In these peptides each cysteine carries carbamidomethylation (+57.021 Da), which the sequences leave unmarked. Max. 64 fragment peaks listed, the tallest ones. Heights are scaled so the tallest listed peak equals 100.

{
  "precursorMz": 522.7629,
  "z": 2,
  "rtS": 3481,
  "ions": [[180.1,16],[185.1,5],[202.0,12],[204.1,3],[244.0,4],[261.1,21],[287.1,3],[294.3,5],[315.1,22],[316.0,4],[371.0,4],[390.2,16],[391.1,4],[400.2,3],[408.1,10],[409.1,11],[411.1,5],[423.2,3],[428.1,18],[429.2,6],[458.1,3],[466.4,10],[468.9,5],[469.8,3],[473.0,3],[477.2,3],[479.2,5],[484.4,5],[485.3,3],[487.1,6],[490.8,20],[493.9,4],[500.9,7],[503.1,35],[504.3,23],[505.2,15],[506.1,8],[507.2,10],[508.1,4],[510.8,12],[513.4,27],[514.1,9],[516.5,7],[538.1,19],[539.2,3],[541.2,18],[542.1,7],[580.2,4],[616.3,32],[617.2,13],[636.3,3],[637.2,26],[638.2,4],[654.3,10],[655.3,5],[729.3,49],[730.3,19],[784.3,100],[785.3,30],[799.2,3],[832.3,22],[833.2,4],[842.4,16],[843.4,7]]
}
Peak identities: y3 409.1; y4 538.1; y5 637.2; y6 784.3; y7^2 466.4; b2 261.1; b3 408.1; b4 507.2; b5 636.3; b6 799.2; b3-H2O 390.2; a4 479.2; b4 M+1 508.1; y4 M+1 539.2; y5 M+1 638.2; y6 M+1 785.3
Assignment: LM[Oxidation]FVEYAR (secure)
PTMs: oxidation on M2 | Calculated mass: 1043.5110 Da | Bond coverage: 6 of 7 | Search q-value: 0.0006 | Termini: one end was not made by the enzyme

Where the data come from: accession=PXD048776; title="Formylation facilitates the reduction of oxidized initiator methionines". Sample: Escherichia coli. Recorded for this sample: method: C18 nanoLC, Orbitrap Fusion Lumos, positive mode, DDA CID. Peptides were produced with trypsin as the protease. For these spectra the fragmentation method was CID. Fragments were measured at unit resolution, so match them within 0.5 m/z.